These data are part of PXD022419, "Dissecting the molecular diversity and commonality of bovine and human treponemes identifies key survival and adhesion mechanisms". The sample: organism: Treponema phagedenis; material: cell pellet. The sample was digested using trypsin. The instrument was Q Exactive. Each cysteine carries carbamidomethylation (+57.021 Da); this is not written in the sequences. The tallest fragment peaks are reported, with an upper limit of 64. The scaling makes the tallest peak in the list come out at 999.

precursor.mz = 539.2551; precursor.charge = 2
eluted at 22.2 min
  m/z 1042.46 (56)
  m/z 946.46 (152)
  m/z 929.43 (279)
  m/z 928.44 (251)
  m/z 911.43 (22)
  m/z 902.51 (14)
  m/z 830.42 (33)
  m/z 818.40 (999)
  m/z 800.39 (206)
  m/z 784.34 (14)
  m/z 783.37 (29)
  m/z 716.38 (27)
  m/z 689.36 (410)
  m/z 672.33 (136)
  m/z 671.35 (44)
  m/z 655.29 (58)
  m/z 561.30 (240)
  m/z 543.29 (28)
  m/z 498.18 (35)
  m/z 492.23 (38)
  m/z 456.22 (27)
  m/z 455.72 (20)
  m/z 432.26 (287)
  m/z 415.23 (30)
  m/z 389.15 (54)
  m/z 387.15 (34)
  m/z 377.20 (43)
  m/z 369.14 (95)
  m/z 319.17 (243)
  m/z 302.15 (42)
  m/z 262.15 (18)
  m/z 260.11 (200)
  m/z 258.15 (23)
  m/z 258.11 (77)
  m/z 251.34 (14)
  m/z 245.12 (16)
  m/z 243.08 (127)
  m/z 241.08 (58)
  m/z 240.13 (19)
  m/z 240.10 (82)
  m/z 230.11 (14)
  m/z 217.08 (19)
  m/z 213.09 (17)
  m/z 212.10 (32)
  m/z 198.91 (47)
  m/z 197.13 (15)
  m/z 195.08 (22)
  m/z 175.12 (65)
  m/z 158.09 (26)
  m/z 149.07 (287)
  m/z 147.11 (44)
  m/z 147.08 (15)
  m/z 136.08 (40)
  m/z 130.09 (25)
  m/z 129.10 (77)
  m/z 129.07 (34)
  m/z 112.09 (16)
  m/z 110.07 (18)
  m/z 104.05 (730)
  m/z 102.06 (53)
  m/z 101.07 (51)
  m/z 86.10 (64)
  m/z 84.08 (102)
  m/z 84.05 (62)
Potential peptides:
* MQEQEIGSR - almost certain, 99%
PTMs: none | Molecular formula: C42H72N14O17S | Precursor error: +3.3 ppm | Intensity explained: 80% | Bond coverage: 8 of 8 | From protein: HAMP domain protein (FUT82_15915, A0A0B7H273) | Residues: 299-307 | Stretches of unproven order: none
Interpreted peaks:
mz,ion
84.05,immonium E-H2O
86.10,immonium L/I
101.07,immonium Q
102.06,immonium E
104.05,immonium M
112.09,immonium R-NH3
158.09,y1-NH3
175.12,y1
230.11,int QE-CO
240.10,int QE-H2O
240.13,int IGS-H2O
243.08,b2-NH3
245.12,y2-NH3
258.11,int QE
258.15,int IGS
260.11,b2
262.15,y2
302.15,y3-NH3
319.17,y3
369.14,int EQE-H2O
387.15,int EQE
389.15,b3
415.23,y4-NH3
432.26,y4
543.29,y5-H2O
561.30,y5
671.35,y6-H2O
672.33,y6-NH3
689.36,y6
800.39,y7-H2O
818.40,y7
928.44,y8-H2O
929.43,y8-NH3
946.46,y8